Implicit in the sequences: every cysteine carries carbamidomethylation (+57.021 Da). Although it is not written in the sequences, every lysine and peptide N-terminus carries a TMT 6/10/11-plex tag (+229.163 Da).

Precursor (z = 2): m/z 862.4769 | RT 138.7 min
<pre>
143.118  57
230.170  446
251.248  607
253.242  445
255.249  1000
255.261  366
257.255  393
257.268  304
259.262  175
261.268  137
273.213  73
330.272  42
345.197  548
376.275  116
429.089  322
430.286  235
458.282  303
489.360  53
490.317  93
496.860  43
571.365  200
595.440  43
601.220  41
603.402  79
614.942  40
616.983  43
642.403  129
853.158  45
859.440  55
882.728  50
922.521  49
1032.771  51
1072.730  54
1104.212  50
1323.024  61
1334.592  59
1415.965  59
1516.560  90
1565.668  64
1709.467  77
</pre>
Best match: DIIACGFDLNK [0.99]
Mods: only the fixed ones
Formula: C71[13C]8H128N16[15N]2O22S
Monoisotopic mass: 1722.9380 Da
Mass error: +0.7 ppm
Bond coverage: 8 of 10
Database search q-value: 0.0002
Protein match: Tryptophan--tRNA ligase, cytoplasmic (A0A3Q2D3W6)
Species: Cyprinodon variegatus
Neutral mass: 1722.939 Da
Order not shown by the fragments: G6-D8
Ions assigned: 345.20 b_1 | 230.17 whole tag | 458.28 b_2 | 430.29 a_2 | 571.37 b_3 | 642.40 b_4 | 376.28 y_1 | 490.32 y_2 | 603.40 y_3 | 922.52 y_6

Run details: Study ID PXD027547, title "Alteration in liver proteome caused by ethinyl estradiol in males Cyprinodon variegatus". The sample was prepared from Cyprinodon variegatus. Liver proteins extracted in urea/thiourea/CHAPS by sonication, acetone precipitated, trypsin digested, TMT10-plex labelled, pooled, high-pH reversed-phase fractionated into 8 fractions; nanoLC (EASY-nLC) ESI-MS/MS on LTQ Orbitrap Elite. Sample details: run type: fraction series; material: liver; sex: male; TMT mix: 5 ethinyl estradiol 100 ng/L pools and 5 solvent control (DMSO) pools; time: 7 days exposure. The digestion used trypsin. Instrument of acquisition: LTQ Orbitrap Elite.